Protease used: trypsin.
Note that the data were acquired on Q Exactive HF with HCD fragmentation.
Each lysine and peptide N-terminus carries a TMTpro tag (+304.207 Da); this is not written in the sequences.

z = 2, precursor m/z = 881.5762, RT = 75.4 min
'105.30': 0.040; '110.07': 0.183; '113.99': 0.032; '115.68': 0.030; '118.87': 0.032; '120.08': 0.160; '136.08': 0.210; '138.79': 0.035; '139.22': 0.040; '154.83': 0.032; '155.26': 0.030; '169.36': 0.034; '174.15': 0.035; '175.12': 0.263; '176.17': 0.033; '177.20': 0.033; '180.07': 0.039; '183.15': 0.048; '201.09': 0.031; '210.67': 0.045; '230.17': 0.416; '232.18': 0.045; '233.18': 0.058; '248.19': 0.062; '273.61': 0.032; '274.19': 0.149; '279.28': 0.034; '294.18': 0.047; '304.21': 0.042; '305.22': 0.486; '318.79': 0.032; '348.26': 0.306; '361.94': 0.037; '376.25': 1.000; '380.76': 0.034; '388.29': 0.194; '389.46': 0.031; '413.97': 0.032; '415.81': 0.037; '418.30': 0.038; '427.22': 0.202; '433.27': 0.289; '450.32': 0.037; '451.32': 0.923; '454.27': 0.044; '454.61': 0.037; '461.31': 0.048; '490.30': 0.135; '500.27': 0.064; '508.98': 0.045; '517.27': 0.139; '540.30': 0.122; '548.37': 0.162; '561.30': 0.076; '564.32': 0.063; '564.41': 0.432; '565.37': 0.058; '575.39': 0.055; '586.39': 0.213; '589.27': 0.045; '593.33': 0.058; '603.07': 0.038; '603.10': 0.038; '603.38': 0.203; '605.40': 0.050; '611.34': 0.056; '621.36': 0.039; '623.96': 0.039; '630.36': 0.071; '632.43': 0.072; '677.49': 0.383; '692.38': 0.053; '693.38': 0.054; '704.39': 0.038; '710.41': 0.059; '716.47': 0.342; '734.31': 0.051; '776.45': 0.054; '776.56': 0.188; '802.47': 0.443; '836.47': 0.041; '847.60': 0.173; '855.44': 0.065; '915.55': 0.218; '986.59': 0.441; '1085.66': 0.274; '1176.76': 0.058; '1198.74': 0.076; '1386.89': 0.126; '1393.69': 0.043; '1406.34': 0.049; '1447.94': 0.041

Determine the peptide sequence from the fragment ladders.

With m/z 881.5762 and charge 2+, the precursor has a neutral mass of 1761.138 Da.

y series from the C-terminal end, starting value H2O + H+ (19.018):
y1 451.32: +432.30 = K(+304.21)
y2 564.41: +113.09 = L/I
y3 677.49: +113.08 = L/I
y4 776.56: +99.07 = V
y5 847.60: +71.04 = A
y 1176.76: +329.16 = a gap of unknown composition
y 1386.89: +210.13 = tentatively L/I + P, order unknown
Difference between MH+ and the last y ion: 375.26 = A with the terminal +304.21

The b-ion series, read from the N-terminus, with a start of 1.007 (one proton):
b1 376.25: +375.24 = A with the terminal +304.21
b3 586.39: +210.14 = tentatively L/I + P, order unknown
b5 802.47: +216.08 = tentatively C + L/I, or D + T, or E + S, order unknown
b6 915.55: +113.08 = L/I
b7 986.59: +71.04 = A
b8 1085.66: +99.07 = V
b9 1198.74: +113.08 = L/I
Remainder from the last b ion to MH+ minus water: 545.39 = tentatively K(+304.21) + L/I, order unknown

So far the sequence reads A<gap 210.14><gap 216.08>LAVLLK, with masses in place of the unread parts. Leu and Ile weigh the same, so both are written L.

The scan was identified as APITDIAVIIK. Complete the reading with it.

210.14 Da is PI, whose residues add up to 210.137.
216.08 Da is TD, whose residues add up to 216.075.
The peptide's calculated mass is 1761.126 Da.

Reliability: 99%
Explained peaks: cleaved tag 305.22, a1 348.26, b1 376.25, int. PITD 427.22, y1 451.32, int. PITDI 540.30, y2 564.41, b3 586.39, int. PITDIA 611.34, y3 677.49, y4 776.56, b5 802.47, y5 847.60, b6 915.55, b7 986.59, b8 1085.66, y8 1176.76, b9 1198.74, y10 1386.89